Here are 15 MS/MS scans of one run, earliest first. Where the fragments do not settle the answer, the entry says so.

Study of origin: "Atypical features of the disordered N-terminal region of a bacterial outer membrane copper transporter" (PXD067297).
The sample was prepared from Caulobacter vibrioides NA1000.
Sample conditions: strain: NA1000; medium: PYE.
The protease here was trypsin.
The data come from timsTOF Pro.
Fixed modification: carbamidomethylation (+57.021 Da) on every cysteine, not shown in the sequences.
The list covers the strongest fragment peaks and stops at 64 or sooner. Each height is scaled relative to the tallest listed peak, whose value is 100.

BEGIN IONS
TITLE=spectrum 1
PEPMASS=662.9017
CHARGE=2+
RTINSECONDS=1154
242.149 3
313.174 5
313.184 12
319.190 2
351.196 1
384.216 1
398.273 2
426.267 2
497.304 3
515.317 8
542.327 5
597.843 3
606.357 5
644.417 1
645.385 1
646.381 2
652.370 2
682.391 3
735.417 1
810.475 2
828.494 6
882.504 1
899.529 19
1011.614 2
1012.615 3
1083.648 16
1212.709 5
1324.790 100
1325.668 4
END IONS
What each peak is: y5 at 515.317, y8 +GQK at 828.494, y9 +A at 899.529, y10 +I at 1012.615, y11 +A at 1083.648, y11(2+) at 542.327, y12(2+) +Q at 606.357, b2 +LQ at 242.149, b3 +A at 313.184, b4 +I at 426.267, b5 +A at 497.304, b7 +GQ at 682.391, b8 +K at 810.475, y9-NH3 at 882.504, y12-NH3(2+) at 597.843, a4 at 398.273, precursor at 1324.790
Match: LQAIAGQKPVATK (prob. 99%)
Mods: none
Mass error: +1.1 ppm
Organism: Caulobacter vibrioides
Order not fixed by the main ion series: G6-Q7, P9-K13

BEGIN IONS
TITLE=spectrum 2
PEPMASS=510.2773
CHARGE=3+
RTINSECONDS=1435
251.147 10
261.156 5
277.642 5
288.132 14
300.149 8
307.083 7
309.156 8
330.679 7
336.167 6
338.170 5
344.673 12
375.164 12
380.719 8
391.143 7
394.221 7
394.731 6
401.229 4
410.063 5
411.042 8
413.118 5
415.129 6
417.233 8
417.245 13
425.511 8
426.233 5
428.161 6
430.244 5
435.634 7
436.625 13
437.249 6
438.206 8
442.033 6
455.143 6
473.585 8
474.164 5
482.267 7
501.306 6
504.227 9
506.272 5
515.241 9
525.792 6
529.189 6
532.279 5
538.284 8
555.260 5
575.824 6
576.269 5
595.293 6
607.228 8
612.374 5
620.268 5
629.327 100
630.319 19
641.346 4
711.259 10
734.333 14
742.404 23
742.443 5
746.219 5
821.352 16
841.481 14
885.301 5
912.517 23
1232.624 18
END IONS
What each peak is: y3 +RIE at 417.245, y4 +D at 532.279, y5 +P at 629.327, y6 +I at 742.404, y7 +V at 841.481, y8 +A at 912.517, y10(2+) +TH at 575.824, b2 +LH at 251.147, b6(2+) at 309.156, b8(2+) +AV at 394.221, y4-NH3 at 515.241
Match: LHGATHAVIPDRIE (prob. 99%)
Mods: none
Mass error: -3.7 ppm
Organism: Caulobacter vibrioides
Order not fixed by the main ion series: L1-H2, G3-A4, T5-H6, R12-E14

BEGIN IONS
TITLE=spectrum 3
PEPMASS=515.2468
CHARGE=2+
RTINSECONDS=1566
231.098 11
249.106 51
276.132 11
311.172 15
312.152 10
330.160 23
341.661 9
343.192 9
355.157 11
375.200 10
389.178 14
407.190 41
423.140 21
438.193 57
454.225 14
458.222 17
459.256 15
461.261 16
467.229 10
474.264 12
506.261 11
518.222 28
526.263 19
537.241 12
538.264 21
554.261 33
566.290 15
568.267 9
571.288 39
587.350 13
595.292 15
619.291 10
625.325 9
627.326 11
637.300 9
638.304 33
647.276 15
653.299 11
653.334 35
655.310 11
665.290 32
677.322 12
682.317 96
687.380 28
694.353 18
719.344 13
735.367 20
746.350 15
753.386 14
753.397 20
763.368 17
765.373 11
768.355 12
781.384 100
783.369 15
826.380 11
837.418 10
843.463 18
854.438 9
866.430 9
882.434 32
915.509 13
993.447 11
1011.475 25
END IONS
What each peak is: y2 +TE at 249.106, b3 +DKY at 407.190, b4 +F at 554.261, b5 +Q at 682.317, b5(2+) at 341.661, b6 +V at 781.384, b7 +T at 882.434, y2-H2O at 231.098, y3-H2O at 330.160, y4-H2O at 458.222, y6-H2O at 768.355, b3-H2O at 389.178, b5-NH3 at 665.290, b6-H2O at 763.368, a4 at 526.263, a6 at 753.386, a7 at 854.438, int FQV at 375.200, int YFQV at 538.264
Match: DKYFQVTE (prob. 95%)
Mods: none
Mass error: -2.4 ppm
Organism: Caulobacter vibrioides
Order not fixed by the main ion series: D1-Y3

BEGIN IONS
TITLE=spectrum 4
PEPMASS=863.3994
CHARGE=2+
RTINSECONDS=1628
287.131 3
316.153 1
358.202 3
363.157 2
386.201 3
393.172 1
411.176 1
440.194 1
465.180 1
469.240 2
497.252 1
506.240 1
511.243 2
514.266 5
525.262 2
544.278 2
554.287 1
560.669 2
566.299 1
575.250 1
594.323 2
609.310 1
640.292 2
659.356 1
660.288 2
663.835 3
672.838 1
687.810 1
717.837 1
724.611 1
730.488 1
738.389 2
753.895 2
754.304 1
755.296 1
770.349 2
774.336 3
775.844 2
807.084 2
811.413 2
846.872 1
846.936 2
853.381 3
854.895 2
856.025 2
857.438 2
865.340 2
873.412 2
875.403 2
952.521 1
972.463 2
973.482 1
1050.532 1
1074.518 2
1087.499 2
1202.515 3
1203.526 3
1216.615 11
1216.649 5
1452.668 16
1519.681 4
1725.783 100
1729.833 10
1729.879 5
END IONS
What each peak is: y5 at 544.278, y7 +DD at 774.336, y8 +V at 873.412, y9 +V at 972.463, y10 +D at 1087.499, y11 +D at 1202.515, y13 +HL at 1452.668, y14(2+) +S at 770.349, b3 +WSH at 411.176, b6 +LDD at 754.304, b7 +V at 853.381, y13-H2O(2+) at 717.837, b3-H2O at 393.172, precursor-NH3(2+) at 854.895, precursor at 1725.783, y11 13C at 1203.526
Match: WSHLDDVVDDNPASR (prob. 99%)
Mods: none
Mass error: +5.1 ppm
Organism: Caulobacter vibrioides
Order not fixed by the main ion series: N11-R15

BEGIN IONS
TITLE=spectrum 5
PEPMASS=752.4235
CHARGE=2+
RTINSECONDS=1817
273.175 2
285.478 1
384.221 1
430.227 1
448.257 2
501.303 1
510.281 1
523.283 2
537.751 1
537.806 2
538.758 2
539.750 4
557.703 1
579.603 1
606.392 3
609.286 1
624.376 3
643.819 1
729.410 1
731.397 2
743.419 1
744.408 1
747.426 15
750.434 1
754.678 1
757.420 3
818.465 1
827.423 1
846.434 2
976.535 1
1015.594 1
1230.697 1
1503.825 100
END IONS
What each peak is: y6 at 747.426, y9(2+) +VID at 537.806, y11 +GV at 1230.697, b5 at 430.227, b7-H2O at 624.376, precursor-H2O(2+) at 743.419, precursor at 1503.825
Match: SSVGVVIDGVYRPR (prob. 60%)

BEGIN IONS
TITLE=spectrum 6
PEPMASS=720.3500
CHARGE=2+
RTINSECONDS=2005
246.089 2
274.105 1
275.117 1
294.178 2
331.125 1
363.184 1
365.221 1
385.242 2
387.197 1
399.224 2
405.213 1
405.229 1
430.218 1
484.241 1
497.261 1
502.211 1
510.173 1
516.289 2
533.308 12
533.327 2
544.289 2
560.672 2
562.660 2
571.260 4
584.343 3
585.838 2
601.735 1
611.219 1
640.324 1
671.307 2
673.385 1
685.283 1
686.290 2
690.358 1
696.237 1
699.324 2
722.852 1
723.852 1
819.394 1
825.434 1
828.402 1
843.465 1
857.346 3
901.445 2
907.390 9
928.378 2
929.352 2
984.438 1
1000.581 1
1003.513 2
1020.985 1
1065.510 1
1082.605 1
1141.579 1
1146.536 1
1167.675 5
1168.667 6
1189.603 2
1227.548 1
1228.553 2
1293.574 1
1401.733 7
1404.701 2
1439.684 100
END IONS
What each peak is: y2 +FK at 294.178, y3 +A at 365.221, y5 +PA at 533.308, y6 +D(+37.96) at 686.290, y8 +GN at 857.346, y9 +A at 928.378, y12 +ADI at 1227.548, b4 at 399.224, b9 at 907.390, b12 +PAA at 1146.536, b13 +F at 1293.574, y5-NH3 at 516.289, precursor at 1439.684
Match: VLADIAGNDPAAFK plus a potassium ion in place of a proton (+37.956 Da), site not determined (prob. 90%)
Organism: Caulobacter vibrioides

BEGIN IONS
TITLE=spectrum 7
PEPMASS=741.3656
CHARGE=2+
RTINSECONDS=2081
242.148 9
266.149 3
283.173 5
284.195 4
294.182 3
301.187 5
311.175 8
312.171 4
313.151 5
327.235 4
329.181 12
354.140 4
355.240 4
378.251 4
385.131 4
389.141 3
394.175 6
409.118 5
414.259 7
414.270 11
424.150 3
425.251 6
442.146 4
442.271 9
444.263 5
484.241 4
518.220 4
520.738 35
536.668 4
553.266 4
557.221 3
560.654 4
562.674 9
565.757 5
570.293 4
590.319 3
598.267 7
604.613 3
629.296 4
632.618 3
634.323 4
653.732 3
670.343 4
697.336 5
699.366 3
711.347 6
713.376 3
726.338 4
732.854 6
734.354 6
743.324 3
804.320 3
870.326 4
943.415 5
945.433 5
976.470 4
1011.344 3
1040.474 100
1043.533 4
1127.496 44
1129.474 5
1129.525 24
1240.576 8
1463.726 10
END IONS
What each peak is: y3 +CSK at 394.175, y8 at 943.415, y9 +P at 1040.474, y9(2+) at 520.738, y10 +S at 1127.496, y11 +L at 1240.576, b3 +AGL at 242.148, b4 +L at 355.240, b5 +S at 442.271, y13-NH3(2+) at 697.336, a4 at 327.235, a5 at 414.270, precursor-NH3(2+) at 732.854, int GLL at 284.195, int PGDTL at 484.241
Match: AGLLSPGDTLYCSK (prob. 80%)

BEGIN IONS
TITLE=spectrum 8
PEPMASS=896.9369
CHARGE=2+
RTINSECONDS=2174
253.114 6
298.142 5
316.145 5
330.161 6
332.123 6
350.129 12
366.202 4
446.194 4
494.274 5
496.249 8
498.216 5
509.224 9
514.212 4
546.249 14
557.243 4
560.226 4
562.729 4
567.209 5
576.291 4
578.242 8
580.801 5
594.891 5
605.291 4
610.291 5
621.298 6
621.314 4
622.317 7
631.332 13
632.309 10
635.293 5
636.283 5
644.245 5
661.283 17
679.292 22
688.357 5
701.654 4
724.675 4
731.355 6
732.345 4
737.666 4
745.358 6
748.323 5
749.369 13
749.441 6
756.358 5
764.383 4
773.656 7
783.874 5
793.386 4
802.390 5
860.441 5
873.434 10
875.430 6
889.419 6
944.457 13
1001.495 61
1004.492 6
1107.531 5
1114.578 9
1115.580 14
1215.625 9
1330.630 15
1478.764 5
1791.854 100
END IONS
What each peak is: y5 at 494.274, y6 +H at 631.332, y7 +G at 688.357, y8 +N at 802.390, y9 +A at 873.434, y10 +A at 944.457, y11 +G at 1001.495, y12 +I at 1114.578, y13 +T at 1215.625, y14 +D at 1330.630, b3 +DLS at 316.145, b5 +FD at 578.242, b6 +T at 679.292, b3-H2O at 298.142, b5-H2O at 560.226, b6-H2O at 661.283
Match: DLSFDTIGAANGHGALPH (prob. 99%)
Mods: none
Mass error: +2.9 ppm
Organism: Caulobacter vibrioides
Order not fixed by the main ion series: D1-S3, G14-H18

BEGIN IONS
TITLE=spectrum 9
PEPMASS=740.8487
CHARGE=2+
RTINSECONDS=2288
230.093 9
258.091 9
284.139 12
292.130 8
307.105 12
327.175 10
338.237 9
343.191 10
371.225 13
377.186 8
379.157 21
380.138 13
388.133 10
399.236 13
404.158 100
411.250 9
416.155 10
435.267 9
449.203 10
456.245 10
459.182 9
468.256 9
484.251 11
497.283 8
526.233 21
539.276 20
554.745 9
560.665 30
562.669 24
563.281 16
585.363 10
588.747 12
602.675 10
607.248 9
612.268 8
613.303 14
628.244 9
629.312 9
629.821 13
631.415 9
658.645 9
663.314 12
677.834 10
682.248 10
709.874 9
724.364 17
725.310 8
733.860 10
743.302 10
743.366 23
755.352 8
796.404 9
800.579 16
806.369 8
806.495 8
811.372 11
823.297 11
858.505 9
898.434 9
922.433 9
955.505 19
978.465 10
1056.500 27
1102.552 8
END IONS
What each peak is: y2 +CQ at 307.105, y3 +P at 404.158, y7 at 823.297, b4-H2O at 399.236
Match: VAFVQLCGTTPCQ (prob. 50%)

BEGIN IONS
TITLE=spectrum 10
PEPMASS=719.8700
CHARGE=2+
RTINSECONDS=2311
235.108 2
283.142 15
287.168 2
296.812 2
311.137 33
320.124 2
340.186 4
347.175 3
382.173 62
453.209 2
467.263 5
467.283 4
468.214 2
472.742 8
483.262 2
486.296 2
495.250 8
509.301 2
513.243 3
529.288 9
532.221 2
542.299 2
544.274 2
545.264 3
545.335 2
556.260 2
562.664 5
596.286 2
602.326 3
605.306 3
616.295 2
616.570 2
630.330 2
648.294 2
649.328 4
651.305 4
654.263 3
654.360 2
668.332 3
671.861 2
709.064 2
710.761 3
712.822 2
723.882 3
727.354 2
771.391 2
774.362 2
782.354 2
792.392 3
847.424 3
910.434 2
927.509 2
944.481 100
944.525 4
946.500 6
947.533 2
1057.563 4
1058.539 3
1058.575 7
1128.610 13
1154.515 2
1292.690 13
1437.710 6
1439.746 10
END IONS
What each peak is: y7 at 847.424, y8 +P at 944.481, y8(2+) at 472.742, y9 +L at 1057.563, y9(2+) at 529.288, y10 +A at 1128.610, b2 +FY at 311.137, b3 +A at 382.173, b7 at 792.392, y5-NH3 at 630.330, a2 at 283.142, int YA at 235.108, int LPQ(+0.98) at 340.186, int PQ(+0.98)APQQ at 651.305
Match: FYALPQ(+0.98)APQQFK (prob. 70%); alternatively FYALPQAPQ(+0.98)QFK (prob. 5%)

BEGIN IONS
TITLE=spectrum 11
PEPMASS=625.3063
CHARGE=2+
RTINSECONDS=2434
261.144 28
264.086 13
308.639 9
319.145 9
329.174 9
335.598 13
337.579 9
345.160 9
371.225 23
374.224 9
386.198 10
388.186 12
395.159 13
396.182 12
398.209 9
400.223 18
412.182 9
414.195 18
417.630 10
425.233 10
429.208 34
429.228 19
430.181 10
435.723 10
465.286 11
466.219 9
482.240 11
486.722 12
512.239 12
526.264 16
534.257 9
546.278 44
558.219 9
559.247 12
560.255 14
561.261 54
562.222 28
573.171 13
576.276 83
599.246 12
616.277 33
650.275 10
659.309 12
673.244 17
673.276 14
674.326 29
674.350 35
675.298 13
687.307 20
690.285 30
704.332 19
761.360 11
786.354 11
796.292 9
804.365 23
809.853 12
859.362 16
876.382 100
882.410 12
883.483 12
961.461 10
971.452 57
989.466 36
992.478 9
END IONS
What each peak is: y2 +LE at 261.144, y3 +I at 374.224, y5 +GD at 546.278, y7 +GA at 674.326, b4 at 429.208, b5 +F at 576.276, b7 +GA at 704.332, b8 +G at 761.360, b9 +D at 876.382, b10 +I at 989.466, b4-NH3 at 412.182, b5-NH3 at 559.247, b6-NH3 at 616.277, b7-NH3 at 687.307, b9-NH3 at 859.362, b10-H2O at 971.452
Match: SVQNFGAGDILE (prob. 99%)
Mods: none
Mass error: -0.5 ppm
Organism: Caulobacter vibrioides
Order not fixed by the main ion series: S1-N4, G6-A7, L11-E12

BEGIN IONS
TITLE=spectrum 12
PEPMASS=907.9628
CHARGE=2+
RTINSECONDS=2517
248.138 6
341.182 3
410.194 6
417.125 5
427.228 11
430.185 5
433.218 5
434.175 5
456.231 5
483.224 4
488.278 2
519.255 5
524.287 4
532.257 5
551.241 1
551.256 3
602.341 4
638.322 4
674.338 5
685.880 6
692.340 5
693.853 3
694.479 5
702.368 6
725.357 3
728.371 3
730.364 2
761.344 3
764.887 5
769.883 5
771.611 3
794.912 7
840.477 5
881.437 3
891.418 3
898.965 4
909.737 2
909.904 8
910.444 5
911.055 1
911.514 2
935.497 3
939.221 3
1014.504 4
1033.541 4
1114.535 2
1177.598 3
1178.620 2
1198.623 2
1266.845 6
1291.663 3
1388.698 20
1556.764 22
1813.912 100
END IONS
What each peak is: y5 at 602.341, y10 at 1033.541, y12 +SG at 1177.598, y14 +GG at 1291.663, y15 +P at 1388.698, y16(2+) +A at 730.364, b5 at 427.228, b6 +P at 524.287, b8 +GG at 638.322, b9 +S at 725.357, b11 +GV at 881.437, precursor-H2O(2+) at 898.965
Match: LNGAAPGGSGVGGAFNLMPK (prob. 90%)
Mods: none
Mass error: -1.9 ppm
Organism: Caulobacter vibrioides
Order not fixed by the main ion series: L1-A4, G12-F15, N16-K20

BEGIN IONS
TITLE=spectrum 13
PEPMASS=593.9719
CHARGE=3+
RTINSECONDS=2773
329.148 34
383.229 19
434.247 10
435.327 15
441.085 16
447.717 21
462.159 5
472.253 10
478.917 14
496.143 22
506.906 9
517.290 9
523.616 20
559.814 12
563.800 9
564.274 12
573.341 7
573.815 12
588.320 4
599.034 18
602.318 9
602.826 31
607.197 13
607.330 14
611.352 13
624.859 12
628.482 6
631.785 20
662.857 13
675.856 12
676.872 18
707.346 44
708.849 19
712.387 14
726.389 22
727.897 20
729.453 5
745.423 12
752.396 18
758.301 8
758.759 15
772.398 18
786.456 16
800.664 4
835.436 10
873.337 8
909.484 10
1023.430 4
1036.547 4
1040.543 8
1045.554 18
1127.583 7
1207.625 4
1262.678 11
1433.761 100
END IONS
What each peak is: y2 +YF at 329.148, b7 at 707.346, b8 +K at 835.436, b11(2+) +PTL at 573.815, b12(2+) +G at 602.318, b13(2+) +F at 675.856, b14(2+) +T at 726.389, b14-H2O at 1433.761
Match: AHVGNDIKPTLGFTYF (prob. 85%)
Mods: none
Mass error: -3.0 ppm
Organism: Caulobacter vibrioides
Order not fixed by the main ion series: A1-I7, P9-L11, Y15-F16

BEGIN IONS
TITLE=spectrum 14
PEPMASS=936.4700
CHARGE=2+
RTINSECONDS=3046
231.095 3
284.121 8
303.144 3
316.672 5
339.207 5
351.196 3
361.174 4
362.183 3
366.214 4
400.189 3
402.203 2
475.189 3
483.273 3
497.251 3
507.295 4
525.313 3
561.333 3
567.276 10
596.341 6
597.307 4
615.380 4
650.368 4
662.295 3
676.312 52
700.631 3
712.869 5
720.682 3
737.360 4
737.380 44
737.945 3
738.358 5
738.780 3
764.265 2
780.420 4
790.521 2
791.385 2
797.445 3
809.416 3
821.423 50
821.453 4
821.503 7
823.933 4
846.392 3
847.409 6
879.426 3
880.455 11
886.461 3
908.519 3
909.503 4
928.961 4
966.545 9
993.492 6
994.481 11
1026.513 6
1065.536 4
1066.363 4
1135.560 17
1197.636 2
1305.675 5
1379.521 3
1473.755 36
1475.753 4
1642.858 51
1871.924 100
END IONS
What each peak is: y6 at 676.312, y9 +FGI at 993.492, y9(2+) at 497.251, y11 +AA at 1135.560, y13 +GL at 1305.675, y15 +PA at 1473.755, y17(2+) +PA at 821.423, b2 +TE at 231.095, b6 at 567.276, b8 +GL at 737.380, b11 +AAF at 1026.513, y4-NH3 at 475.189, b12-H2O at 1065.536, precursor at 1871.924, int PAPAGL at 507.295
Match: TEPAPAGLAAFGIPSMADR (prob. 35%)

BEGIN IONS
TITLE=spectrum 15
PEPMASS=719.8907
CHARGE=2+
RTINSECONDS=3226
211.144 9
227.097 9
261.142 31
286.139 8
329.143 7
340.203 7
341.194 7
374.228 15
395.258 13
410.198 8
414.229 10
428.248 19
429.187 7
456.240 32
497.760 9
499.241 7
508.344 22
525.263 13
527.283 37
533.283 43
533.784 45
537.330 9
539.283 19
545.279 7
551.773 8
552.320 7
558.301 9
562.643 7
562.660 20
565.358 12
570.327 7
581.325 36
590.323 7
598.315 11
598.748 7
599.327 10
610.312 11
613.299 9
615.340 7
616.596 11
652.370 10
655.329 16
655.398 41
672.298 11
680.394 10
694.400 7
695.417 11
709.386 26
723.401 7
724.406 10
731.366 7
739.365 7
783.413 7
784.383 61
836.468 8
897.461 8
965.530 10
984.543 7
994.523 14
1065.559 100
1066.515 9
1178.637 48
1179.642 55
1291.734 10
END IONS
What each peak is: y2 +IE at 261.142, y3 +L at 374.228, y6 +PLA at 655.398, b3 +LGD at 286.139, b5 +AV at 456.240, b6 +A at 527.283, b7 +A at 598.315, b8 +G at 655.329, b9 +E at 784.383, b11 +PL at 994.523, b12 +A at 1065.559, b13 +L at 1178.637, b14 +I at 1291.734, y10-H2O at 965.530, a5 at 428.248, int PL at 211.144, int AAGE at 329.143, int PLALI at 508.344, b13 13C at 1179.642
Match: LGDAVAAGEPLALIE (prob. 99%)
Mods: none
Mass error: -3.2 ppm
Organism: Caulobacter vibrioides
Order not fixed by the main ion series: L1-D3, A4-V5, P10-L11